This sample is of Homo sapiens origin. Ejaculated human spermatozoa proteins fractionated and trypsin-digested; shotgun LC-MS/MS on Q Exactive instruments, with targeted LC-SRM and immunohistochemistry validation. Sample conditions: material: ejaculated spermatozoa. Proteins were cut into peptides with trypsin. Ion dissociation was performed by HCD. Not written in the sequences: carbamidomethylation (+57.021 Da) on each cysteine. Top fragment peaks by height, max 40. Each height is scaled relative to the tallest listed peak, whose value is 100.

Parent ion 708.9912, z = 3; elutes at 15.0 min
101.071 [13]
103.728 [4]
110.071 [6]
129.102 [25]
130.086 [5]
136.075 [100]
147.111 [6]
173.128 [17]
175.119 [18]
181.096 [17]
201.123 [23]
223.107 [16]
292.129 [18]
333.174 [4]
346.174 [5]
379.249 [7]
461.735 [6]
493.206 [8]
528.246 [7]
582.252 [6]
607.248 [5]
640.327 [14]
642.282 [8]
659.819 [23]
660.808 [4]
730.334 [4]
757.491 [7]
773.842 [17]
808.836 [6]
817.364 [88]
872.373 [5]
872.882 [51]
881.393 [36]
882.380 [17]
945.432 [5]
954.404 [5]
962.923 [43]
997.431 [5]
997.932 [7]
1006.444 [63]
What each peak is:
y1 +K: 147.111
y3 +GE: 333.174
y4 +C: 493.206
y5 +N: 607.248
y12²⁺: 730.334
y13²⁺ +S: 773.842
y14²⁺ +S: 817.364
y15²⁺ +Q: 881.393
y16²⁺ +Y: 962.923
y16³⁺: 642.282
y17²⁺ +S: 1006.444
b2 +IS: 201.123
y1-H2O: 129.102
y1-NH3: 130.086
y15-NH3²⁺: 872.882
y16-NH3²⁺: 954.404
y17-H2O²⁺: 997.431
y17-NH3²⁺: 997.932
b3-H2O: 346.174
a2: 173.128
int(YQ): 292.129
Q immonium: 101.071
H immonium: 110.071
Y immonium: 136.075
First choice: ISYQSSSTEERHLNCGEK
Confidence in the match: almost certain
Modifications: only the fixed ones | Formula: C86H137N27O34S | Monoisotopic mass: 2123.9542 Da | Mass error: -1.1 ppm | Intensity explained: 78% | Species: Homo sapiens | Residues the ladder does not order: S7-L13, G16-E17